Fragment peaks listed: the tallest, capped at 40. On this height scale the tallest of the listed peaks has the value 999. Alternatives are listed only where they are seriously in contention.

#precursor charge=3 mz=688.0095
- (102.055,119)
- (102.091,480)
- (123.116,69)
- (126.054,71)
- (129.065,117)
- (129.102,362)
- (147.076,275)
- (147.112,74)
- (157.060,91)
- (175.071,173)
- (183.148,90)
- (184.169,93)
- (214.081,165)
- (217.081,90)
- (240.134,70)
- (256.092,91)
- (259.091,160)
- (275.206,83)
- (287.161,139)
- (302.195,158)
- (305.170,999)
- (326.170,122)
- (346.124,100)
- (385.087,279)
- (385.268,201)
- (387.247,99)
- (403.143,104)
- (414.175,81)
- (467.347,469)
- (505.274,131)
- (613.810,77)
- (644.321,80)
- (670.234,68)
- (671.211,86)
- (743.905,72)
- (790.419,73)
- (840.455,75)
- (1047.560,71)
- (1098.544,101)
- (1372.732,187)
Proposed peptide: SSGSEEIPLDEKKEEEKK
Posterior probability: 0.90
PTMs: none | Precursor error: -2.3 ppm | From protein: NADH dehydrogenase [ubiquinone] iron-sulfur protein 3, mitochondrial (LOC103513123, A0A1S3D7M0) | Observed mass: 2061.007 Da | Order not shown by the fragments: G3-I7, P8-D10, E11-K12, K13-E16
Assignments:
102.055	Imm-E
129.102	y1-H2O
147.076	a2
147.112	y1
157.060	b2-H2O
175.071	b2
214.081	b3-H2O
275.206	y2
644.321	y5-H2O
790.419	y6
1047.560	y8
1372.732	y11

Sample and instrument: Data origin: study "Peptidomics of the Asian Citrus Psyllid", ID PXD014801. The sample is from Diaphorina citri. Was there a digestion step? No, the peptides were measured without protease treatment. Spectrometer: Orbitrap Fusion Lumos.